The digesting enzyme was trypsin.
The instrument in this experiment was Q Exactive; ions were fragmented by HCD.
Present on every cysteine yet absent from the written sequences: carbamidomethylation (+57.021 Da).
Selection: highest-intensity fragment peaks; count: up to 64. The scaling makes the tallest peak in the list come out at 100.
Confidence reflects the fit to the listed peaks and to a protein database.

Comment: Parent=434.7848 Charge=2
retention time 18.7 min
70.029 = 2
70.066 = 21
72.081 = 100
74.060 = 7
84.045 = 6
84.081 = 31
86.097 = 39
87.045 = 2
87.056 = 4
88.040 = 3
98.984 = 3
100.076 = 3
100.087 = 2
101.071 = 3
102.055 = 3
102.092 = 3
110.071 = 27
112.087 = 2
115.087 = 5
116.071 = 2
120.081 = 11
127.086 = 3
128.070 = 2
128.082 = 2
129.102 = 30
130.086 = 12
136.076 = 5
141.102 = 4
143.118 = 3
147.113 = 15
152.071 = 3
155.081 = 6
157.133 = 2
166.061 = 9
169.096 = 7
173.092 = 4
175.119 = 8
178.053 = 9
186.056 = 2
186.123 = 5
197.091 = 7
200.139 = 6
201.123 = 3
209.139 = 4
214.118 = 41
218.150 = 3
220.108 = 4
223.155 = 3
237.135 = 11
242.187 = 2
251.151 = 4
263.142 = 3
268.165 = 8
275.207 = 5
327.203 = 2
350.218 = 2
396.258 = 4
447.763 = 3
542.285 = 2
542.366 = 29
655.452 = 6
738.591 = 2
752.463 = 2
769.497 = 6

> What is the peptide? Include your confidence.
VNLPGLKK 98%

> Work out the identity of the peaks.
70.066 [imm P], 72.081 [imm V], 84.081 [imm K-NH3], 86.097 [imm L/I], 87.056 [imm N], 127.086 [internal-PG-CO], 129.102 [y1-H2O], 130.086 [y1-NH3], 147.113 [y1], 155.081 [internal-PG], 186.123 [a2], 197.091 [b2-NH3], 214.118 [b2], 242.187 [internal-LK], 268.165 [internal-LPG], 275.207 [y2], 327.203 [b3], 396.258 [internal-PGLK], 542.366 [y5], 655.452 [y6], 752.463 [y7-NH3], 769.497 [y7]

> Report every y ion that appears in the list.
y1, y2, y5, y6 and y7.